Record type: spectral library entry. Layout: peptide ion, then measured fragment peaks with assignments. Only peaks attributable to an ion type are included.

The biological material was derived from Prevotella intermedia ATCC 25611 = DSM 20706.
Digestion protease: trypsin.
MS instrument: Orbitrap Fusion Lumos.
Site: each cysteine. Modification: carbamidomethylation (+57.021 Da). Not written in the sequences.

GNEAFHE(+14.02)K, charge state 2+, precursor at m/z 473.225
84.08 = 27 <immonium K-NH3>
110.07 = 39 <immonium H>
120.08 = 29 <immonium F>
129.10 = 100 <y1-H2O>
147.11 = 34 <y1>
155.04 = 57 <b2-NH3>
172.07 = 69 <b2>
284.09 = 31 <b3-NH3>
290.17 = 19 <y2>
356.17 = 21 <internal-AFH>
427.23 = 49 <y3>
428.20 = 34 <internal-FHE(+14.02)>
464.71 = 19 <prec-NH3(2+)>
485.22 = 18 <internal-EAFH>
574.30 = 62 <y4>
645.34 = 35 <y5>
774.38 = 22 <y6>
Match probability: 90%